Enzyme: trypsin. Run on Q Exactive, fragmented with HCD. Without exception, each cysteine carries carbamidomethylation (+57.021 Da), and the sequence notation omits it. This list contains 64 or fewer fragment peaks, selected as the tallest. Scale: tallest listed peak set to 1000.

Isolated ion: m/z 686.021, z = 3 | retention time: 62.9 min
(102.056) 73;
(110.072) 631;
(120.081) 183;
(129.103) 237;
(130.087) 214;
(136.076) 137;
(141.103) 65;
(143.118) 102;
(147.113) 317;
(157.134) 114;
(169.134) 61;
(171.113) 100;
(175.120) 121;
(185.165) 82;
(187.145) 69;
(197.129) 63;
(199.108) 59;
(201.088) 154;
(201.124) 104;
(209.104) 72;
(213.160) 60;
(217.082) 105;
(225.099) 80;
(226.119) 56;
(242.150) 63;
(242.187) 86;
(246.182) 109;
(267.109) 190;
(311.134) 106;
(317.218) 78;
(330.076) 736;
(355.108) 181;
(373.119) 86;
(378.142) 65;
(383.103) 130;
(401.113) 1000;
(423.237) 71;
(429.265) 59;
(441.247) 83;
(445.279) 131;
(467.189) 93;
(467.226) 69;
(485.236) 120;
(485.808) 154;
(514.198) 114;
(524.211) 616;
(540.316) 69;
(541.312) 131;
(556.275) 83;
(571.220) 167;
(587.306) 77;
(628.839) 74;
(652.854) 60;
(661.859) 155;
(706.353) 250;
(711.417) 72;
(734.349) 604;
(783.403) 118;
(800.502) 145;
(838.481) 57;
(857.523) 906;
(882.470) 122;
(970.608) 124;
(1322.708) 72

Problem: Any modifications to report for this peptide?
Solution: Yep: a diglycine remnant of ubiquitin on K10.

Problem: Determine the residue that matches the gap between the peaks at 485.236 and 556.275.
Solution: The spacing comes out at 71.039. That corresponds to alanine (A), residue mass 71.037.

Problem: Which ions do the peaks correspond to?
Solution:
- 485.24: y4
- 556.28: y5
- 783.40: y7
- 882.47: y8
- 1322.71: y11
- 661.86: y11++
- 267.11: b2
- 467.19: b4
- 524.21: b5
- 311.13: b6++
- 734.35: b7
- 467.23: y4-H2O
- 652.85: y11-H2O++
- 378.14: b3-H2O
- 706.35: a7
- 226.12: AGP internal
- 423.24: PTK[GG]-H2O internal
- 441.25: PTK[GG] internal
- 540.32: PTK[GG]V internal
- 102.06: imm. E
- 110.07: imm. H

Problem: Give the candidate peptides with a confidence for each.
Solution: HEEAGPLPTK[GG]VNLAHSEI
Match probability: 0.99

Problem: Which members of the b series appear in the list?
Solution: b2, b4, b5, b6 and b7.

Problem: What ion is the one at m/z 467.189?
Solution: m/z 467.189 = b4; the first 4 residues (HEEA), charge 1+.